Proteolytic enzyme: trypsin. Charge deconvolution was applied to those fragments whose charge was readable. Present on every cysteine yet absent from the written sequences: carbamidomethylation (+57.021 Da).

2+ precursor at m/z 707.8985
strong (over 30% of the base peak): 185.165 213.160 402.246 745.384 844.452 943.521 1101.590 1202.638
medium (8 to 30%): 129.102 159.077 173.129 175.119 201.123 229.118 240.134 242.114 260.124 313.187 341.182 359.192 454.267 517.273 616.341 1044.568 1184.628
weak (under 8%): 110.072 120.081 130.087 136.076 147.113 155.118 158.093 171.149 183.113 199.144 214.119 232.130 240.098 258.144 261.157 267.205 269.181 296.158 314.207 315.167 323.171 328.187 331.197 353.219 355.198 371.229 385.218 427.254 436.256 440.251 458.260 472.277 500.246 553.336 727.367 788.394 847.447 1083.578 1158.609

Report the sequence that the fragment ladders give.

The uncharged mass of the precursor at m/z 707.8985 (2+) is 1413.782 Da.

Take water plus a proton (19.018) as the start and read the y series from the C-terminus:
y1 175.119: +156.101 = R
y? 402.246: +227.127 = a gap (could be A + R, or L/I + N, or Q + V, in either order)
y? 517.273: +115.027 = D
y? 616.341: +99.068 = V
y? 745.384: +129.043 = E
y? 844.452: +99.068 = V
y? 943.521: +99.069 = V
y? 1044.568: +101.047 = T
y? 1101.590: +57.022 = G
y? 1202.638: +101.048 = T
Gap between the last y ion and the whole peptide (MH+): 212.15 = a gap (could be L/I + V, in either order)

Reading from the N-terminal end, the b series starts at a proton (1.007):
b2 213.160: +212.153 = a gap (could be L/I + V, in either order)
b3 314.207: +101.047 = T
b4 371.229: +57.022 = G
b5 472.277: +101.048 = T

That gives {212.153}TGTVVEVD{227.127}R; these steps do not settle the rest.

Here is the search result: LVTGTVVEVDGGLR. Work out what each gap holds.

212.153 = LV (calculated 212.152)
227.127 = GGL (calculated 227.127)
The peptide's calculated mass is 1413.783 Da.

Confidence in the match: 0.99
Peak annotations:
158.09 y1-NH3+
159.08 TG internal
171.15 VV-CO internal
173.13 VT-CO internal
175.12 y1+
183.11 VT-H2O internal
185.17 a2+
199.14 VV internal
201.12 VT internal
213.16 b2+
229.12 VE internal
240.13 VTG-H2O internal
242.11 TGT-H2O internal
258.14 VTG internal
260.12 TGT internal
314.21 b3+
328.19 VVE internal
353.22 b4-H2O+
359.19 VTGT internal
371.23 b4+
385.22 y4-NH3+
402.25 y4+
427.25 VVEV internal
454.27 b5-H2O+
472.28 b5+
500.25 y5-NH3+
517.27 y5+
553.34 b6-H2O+
616.34 y6+
727.37 y7-H2O+
745.38 y7+
844.45 y8+
943.52 y9+
1044.57 y10+
1083.58 y11-H2O+
1101.59 y11+
1184.63 y12-H2O+
1202.64 y12+